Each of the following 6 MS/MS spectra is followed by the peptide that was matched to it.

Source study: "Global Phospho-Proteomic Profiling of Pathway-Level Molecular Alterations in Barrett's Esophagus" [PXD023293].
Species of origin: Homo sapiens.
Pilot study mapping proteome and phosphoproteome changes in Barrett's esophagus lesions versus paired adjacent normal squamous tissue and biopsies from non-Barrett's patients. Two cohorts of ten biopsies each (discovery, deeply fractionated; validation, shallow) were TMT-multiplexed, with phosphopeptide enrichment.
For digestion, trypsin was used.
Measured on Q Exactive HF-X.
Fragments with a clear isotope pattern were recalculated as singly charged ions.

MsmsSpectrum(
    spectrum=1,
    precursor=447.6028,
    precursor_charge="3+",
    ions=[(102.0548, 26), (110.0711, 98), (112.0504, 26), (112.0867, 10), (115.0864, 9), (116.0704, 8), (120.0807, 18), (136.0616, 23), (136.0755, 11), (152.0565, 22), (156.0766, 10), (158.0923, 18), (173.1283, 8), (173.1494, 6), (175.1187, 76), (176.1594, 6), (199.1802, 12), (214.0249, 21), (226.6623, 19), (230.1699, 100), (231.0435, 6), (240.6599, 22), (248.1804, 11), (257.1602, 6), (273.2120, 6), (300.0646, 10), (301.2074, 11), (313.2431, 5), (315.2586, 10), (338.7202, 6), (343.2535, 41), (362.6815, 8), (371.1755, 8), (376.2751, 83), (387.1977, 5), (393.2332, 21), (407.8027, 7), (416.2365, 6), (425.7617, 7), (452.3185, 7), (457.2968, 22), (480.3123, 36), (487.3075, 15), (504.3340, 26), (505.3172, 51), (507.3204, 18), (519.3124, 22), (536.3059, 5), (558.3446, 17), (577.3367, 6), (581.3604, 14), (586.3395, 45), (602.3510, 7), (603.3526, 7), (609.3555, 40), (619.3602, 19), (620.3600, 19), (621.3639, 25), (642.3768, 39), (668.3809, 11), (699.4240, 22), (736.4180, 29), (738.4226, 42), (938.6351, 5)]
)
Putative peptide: (tmt)-INELHEK(tmt) (99%)
Calculated monoisotopic mass: 1339.7865 Da; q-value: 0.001
Ion assignments: 102.05 imm. E | 110.07 imm. H | 230.17 intact tag | 315.26 a1 | 343.25 b1 | 376.28 y1 | 457.30 b2 | 487.31 y2-H2O | 505.32 y2 | 558.34 a3 | 586.34 b3 | 642.38 y3 | 699.42 b4

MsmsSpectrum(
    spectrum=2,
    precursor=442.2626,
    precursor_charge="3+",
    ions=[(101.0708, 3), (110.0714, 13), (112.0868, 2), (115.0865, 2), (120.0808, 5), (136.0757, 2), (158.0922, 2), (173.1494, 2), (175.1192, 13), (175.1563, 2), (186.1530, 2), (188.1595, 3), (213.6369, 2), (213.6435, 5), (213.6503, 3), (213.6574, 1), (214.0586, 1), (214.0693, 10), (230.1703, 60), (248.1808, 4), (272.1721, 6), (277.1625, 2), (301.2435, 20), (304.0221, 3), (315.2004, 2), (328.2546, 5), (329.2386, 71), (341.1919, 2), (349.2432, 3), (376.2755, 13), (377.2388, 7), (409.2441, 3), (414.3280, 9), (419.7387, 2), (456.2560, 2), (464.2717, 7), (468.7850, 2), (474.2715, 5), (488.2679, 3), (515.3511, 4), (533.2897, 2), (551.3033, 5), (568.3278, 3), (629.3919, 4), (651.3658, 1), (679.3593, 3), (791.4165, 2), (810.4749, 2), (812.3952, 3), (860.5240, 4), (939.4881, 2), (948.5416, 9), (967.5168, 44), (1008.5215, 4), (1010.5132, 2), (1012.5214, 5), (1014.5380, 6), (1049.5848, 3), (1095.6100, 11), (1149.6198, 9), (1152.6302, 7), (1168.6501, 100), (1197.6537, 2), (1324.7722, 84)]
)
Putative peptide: (tmt)-FSSQNRK(tmt) (90%)
Calculated monoisotopic mass: 1323.7665 Da; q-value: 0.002
Ion assignments: 101.07 imm. Q | 112.09 imm. R-NH3 | 120.08 imm. F | 230.17 intact tag | 315.20 y3-NH3++ | 349.24 a1 | 376.28 y1 | 377.24 b1 | 464.27 b2 | 515.35 y2-NH3 | 533.29 b3-H2O | 551.30 b3 | 629.39 y3-NH3 | 651.37 a4 | 679.36 b4 | 948.54 y6 | 1324.77 precursor

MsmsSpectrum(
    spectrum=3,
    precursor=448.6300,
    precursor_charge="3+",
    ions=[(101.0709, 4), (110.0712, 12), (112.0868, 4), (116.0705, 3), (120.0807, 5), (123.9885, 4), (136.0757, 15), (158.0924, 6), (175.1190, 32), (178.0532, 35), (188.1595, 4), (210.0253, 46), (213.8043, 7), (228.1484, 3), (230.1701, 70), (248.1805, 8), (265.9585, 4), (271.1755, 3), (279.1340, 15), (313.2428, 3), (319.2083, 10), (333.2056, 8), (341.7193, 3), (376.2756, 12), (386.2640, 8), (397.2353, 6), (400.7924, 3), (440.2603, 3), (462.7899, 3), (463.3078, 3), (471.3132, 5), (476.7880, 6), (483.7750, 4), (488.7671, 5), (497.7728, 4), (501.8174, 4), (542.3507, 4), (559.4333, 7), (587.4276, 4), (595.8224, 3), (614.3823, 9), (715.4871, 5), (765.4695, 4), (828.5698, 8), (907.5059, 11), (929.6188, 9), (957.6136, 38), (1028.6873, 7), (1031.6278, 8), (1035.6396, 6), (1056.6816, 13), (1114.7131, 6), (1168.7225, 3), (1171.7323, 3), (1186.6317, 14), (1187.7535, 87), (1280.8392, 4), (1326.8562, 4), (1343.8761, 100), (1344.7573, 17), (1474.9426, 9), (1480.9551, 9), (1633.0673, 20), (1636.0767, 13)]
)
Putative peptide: (tmt)-K(tmt)QLEVIR (90%)
Calculated monoisotopic mass: 1342.8702 Da; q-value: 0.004
Ion assignments: 101.07 imm. Q | 112.09 imm. R-NH3 | 158.09 y1-NH3 | 175.12 y1 | 230.17 intact tag | 271.18 y2-NH3 | 559.43 a1 | 587.43 b1 | 715.49 b2 | 828.57 b3 | 929.62 a4 | 957.61 b4 | 1028.69 a5 | 1056.68 b5 | 1343.88 precursor

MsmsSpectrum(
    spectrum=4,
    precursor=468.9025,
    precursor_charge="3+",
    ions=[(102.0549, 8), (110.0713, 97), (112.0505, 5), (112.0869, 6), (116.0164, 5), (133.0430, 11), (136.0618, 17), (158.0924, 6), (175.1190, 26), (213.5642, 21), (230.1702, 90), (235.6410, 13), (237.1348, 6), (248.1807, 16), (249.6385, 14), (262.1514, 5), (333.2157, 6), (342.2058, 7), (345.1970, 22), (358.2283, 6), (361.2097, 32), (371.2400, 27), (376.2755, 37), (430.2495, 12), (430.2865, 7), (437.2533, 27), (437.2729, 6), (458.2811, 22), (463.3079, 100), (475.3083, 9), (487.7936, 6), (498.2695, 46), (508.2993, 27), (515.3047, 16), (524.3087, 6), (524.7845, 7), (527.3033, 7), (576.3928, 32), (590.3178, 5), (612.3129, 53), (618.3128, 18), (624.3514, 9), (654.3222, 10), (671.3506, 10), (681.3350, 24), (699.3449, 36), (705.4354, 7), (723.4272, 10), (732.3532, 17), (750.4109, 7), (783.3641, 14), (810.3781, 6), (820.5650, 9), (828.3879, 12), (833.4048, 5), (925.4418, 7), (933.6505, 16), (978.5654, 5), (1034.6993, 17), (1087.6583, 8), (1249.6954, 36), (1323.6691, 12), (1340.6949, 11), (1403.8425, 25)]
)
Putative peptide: (tmt)-DLC(cam)NTHLM(ox)R (99%)
Calculated monoisotopic mass: 1403.6852 Da; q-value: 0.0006
Ion assignments: 110.07 imm. H | 112.09 imm. R-NH3 | 133.04 imm. C(cam) | 158.09 y1-NH3 | 175.12 y1 | 230.17 intact tag | 345.20 b1 | 371.24 y3-CH4SO | 430.29 a2 | 458.28 b2 | 508.30 y4-CH4SO | 590.32 a3 | 618.31 b3 | 732.35 b4 | 833.40 b5

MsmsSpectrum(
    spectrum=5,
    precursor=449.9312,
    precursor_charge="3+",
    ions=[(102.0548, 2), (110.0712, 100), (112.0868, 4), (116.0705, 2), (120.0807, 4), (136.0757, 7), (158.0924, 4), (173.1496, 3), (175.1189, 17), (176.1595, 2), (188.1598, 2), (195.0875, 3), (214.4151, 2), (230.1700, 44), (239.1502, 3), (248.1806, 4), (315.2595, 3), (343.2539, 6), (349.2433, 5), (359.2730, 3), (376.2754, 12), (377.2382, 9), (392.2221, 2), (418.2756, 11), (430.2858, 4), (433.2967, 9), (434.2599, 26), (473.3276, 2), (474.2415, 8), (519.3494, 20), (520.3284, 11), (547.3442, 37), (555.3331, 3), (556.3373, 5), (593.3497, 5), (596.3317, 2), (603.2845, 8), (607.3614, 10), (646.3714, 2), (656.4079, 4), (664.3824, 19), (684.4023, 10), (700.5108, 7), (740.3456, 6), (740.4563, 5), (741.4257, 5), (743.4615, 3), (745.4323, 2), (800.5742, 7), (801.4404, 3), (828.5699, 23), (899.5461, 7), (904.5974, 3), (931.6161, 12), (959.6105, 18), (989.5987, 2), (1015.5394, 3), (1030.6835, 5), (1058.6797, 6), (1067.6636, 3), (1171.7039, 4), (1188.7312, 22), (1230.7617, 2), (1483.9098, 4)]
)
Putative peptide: (tmt)-FGLHGSSGK(tmt) (99%)
Calculated monoisotopic mass: 1346.7712 Da; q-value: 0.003
Ion assignments: 110.07 imm. H | 120.08 imm. F | 195.09 int(HG) | 230.17 intact tag | 349.24 a1 | 376.28 y1 | 377.24 b1 | 392.22 y6-H2O++ | 433.30 y2 | 434.26 b2 | 519.35 a3 | 520.33 y3 | 547.34 b3 | 607.36 y4 | 646.37 y5-H2O | 656.41 a4 | 664.38 y5 | 684.40 b4 | 741.43 b5 | 801.44 y6

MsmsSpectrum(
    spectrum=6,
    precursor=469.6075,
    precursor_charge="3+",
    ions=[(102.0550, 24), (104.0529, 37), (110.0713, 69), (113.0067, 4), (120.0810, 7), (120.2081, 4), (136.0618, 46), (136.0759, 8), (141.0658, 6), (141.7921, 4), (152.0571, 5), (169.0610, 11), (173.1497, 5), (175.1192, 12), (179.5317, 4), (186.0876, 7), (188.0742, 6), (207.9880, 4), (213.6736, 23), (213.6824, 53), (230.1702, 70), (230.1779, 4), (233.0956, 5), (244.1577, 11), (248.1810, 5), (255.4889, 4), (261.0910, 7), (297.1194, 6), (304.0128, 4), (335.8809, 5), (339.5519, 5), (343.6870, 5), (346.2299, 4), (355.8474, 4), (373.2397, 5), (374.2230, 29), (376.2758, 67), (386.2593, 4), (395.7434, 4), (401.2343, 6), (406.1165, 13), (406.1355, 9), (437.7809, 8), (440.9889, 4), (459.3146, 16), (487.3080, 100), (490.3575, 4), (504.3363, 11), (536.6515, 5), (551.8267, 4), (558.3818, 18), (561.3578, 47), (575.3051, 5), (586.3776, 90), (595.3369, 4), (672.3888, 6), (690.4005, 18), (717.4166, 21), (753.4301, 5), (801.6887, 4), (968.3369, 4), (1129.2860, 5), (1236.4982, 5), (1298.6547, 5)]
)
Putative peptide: (tmt)-GSLVMEGQK(tmt) (99%)
Calculated monoisotopic mass: 1405.8005 Da; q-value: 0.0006
Ion assignments: 102.06 imm. E | 104.05 imm. M | 186.09 int(GQ) | 230.17 intact tag | 233.10 int(ME-CO) | 244.16 y2-NH3++ | 261.09 int(ME) | 346.23 a2 | 374.22 b2 | 376.28 y1 | 459.31 a3 | 487.31 b3 | 504.34 y2 | 558.38 a4 | 561.36 y3 | 586.38 b4 | 672.39 y4-H2O | 690.40 y4 | 717.42 b5